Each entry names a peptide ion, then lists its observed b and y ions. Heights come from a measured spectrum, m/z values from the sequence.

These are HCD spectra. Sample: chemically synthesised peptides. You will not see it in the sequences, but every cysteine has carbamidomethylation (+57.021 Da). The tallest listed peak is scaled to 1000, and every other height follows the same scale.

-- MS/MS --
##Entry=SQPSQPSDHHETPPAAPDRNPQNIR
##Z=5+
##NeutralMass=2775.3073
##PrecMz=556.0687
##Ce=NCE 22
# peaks
(216.10 750) = b2
(370.53 375) = y9+++
(371.20 83) = y6++
(394.21 42) = y10+++
(482.59 333) = y13+++
(555.29 1000) = y9++
(556.59 83) = b16+++
(590.81 167) = y10++
(626.33 167) = y11++
(650.66 83) = y17+++
(666.28 125) = b12++
(674.86 250) = y12++
(723.38 83) = y13++
(750.37 208) = y20+++
(798.86 208) = b15++
(834.37 125) = b16++

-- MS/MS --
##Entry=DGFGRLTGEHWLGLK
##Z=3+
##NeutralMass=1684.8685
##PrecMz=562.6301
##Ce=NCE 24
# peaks
(147.11 571) = y1
(377.22 571) = y6++
(535.75 714) = b10++
(616.38 571) = y5
(628.79 286) = b11++
(683.88 857) = y12++
(685.34 286) = b12++
(713.85 857) = b13++
(753.44 286) = y6
(757.42 571) = y13++
(770.39 1000) = b14++
(933.44 571) = b9

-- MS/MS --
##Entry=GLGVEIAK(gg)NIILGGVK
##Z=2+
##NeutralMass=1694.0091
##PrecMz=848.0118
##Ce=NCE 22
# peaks
(147.11 170) = y1
(228.13 80) = b3
(246.18 90) = y2
(303.20 190) = y3
(327.20 270) = b4
(360.22 740) = y4
(456.25 430) = b5
(473.31 610) = y5
(563.85 50) = y10++
(569.33 510) = b6
(586.39 370) = y6
(620.39 140) = y11++
(640.37 320) = b7
(684.91 460) = y12++
(699.48 160) = y7
(725.42 100) = b14++
(734.45 240) = y13++
(762.96 930) = y14++
(774.96 220) = b15++
(813.52 810) = y8
(819.50 250) = y15++
(882.50 560) = b8
(996.55 140) = b9
(1055.66 670) = y9
(1109.63 300) = b10
(1126.69 1000) = y10
(1222.72 400) = b11
(1239.78 640) = y11
(1335.80 480) = b12
(1368.82 440) = y12
(1392.82 80) = b13
(1449.84 60) = b14
(1548.91 130) = b15

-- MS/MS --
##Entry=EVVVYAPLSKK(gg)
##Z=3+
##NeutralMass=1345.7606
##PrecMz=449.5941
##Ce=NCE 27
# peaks
(229.12 100) = b2
(328.19 100) = b3
(343.71 1000) = y5++
(379.23 100) = y6++
(389.25 50) = y2
(427.26 110) = b4
(460.76 50) = y7++
(476.28 350) = y3
(510.30 30) = y8++
(559.83 10) = y9++
(589.37 230) = y4
(590.32 40) = b5
(661.36 70) = b6
(686.42 820) = y5
(757.46 200) = y6
(920.52 140) = y7

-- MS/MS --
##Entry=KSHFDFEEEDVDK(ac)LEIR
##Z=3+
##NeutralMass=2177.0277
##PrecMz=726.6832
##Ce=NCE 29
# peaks
(175.12 200) = y1
(216.13 10) = b2
(288.20 290) = y2
(308.15 10) = b5++
(350.72 60) = y5++
(353.19 70) = b3
(381.68 20) = b6++
(408.23 60) = y6++
(417.25 310) = y3
(446.20 140) = b7++
(457.77 50) = y7++
(500.26 80) = b4
(510.72 210) = b8++
(530.33 420) = y4
(575.25 130) = b9++
(615.29 140) = b5
(632.76 570) = b10++
(682.29 80) = b11++
(700.44 350) = y5
(739.81 20) = b12++
(762.36 80) = b6
(815.46 1000) = y6
(824.86 70) = b13++
(881.40 10) = b14++
(891.40 160) = b7
(914.53 280) = y7
(1020.44 130) = b8
(1029.56 330) = y8
(1149.48 80) = b9
(1158.60 120) = y9
(1264.51 200) = b10
(1287.64 50) = y10
(1363.58 40) = b11
(1478.61 40) = b12

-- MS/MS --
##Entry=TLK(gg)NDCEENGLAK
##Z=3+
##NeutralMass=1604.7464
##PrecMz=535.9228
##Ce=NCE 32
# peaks
(147.11 580) = y1
(215.14 730) = b2
(218.15 1000) = y2
(331.23 100) = y3
(343.68 210) = b5++
(388.26 650) = y4
(457.28 340) = b3
(460.71 90) = y8++
(502.30 760) = y5
(571.32 70) = b4
(631.34 970) = y6
(686.35 190) = b5
(696.31 790) = y11++
(752.86 60) = y12++
(760.38 900) = y7
(846.38 60) = b6
(920.41 350) = y8
(1035.44 390) = y9
(1149.48 270) = y10